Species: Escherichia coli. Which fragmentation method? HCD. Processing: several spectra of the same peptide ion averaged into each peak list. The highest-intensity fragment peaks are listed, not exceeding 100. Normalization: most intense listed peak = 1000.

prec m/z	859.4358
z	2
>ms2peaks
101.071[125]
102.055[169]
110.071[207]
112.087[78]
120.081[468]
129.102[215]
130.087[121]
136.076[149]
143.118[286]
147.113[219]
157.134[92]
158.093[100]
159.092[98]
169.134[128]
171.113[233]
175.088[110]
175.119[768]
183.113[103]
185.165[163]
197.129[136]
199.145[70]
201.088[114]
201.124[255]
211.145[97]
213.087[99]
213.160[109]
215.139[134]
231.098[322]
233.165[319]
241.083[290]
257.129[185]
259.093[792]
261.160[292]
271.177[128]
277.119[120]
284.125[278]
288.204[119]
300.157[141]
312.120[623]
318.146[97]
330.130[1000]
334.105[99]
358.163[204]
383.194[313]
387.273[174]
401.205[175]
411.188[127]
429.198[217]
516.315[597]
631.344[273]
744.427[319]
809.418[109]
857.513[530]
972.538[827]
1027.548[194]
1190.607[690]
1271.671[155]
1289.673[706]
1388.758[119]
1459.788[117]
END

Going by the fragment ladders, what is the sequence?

At charge 2+, a precursor m/z of 859.4358 gives a neutral mass of 1716.857 Da.

y series, C-terminal end first, starting from the mass of water plus a proton (19.018):
y1 175.119: +156.101 = R
y2 288.204: +113.085 = L/I
y3 387.273: +99.069 = V
y4 516.315: +129.042 = E
y5 631.344: +115.029 = D
y6 744.427: +113.083 = L/I
y7 857.513: +113.086 = L/I
y8 972.538: +115.025 = D
y(n) 1190.607: +218.069 = a gap consistent with A + M(+15.99), or M + S
y(n) 1289.673: +99.066 = V
y(n) 1388.758: +99.085 = V
y(n) 1459.788: +71.030 = A
Taking the last y ion from MH+ leaves 258.08 = a mass that would fit E + E

In the b series, reading runs from the N-terminus and begins at a proton (1.007):
b2 259.093: +258.086 = a mass that would fit E + E
b3 330.130: +71.037 = A
b4 429.198: +99.068 = V

From these steps alone: [258.086]AVV[218.069]DLLDEVLR. Leu and Ile weigh the same, so both are written L.

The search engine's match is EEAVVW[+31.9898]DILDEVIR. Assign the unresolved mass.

- EE: calculated 258.085, observed 258.086
- W[+31.9898]: calculated 218.069, observed 218.069
Total: 1716.857 Da calculated, 1716.857 Da from the precursor.

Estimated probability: 99%
Ion assignments: 175.119 y1; 288.204 y2; 387.273 y3; 516.315 y4; 631.344 y5; 744.427 y6; 857.513 y7; 972.538 y8; 1190.607 y9; 1289.673 y10; 1388.758 y11; 1459.788 y12; 259.093 b2; 330.130 b3; 429.198 b4; 158.093 y1-NH3; 271.177 y2-NH3; 1271.671 y10-H2O; 241.083 b2-H2O; 312.120 b3-H2O; 411.188 b4-H2O; 102.055 a1; 231.098 a2; 401.205 a4; 143.118 int. AV-CO; 171.113 int. AV; 185.165 int. VI-CO; 199.145 int. VV; 201.088 int. EA; 213.160 int. VI; 300.157 int. EAV; 318.146 int. VW[+31.9898]; 334.105 int. W[+31.9898]D; 358.163 int. LDE; 112.087 imm. R-NH3; 159.092 imm. W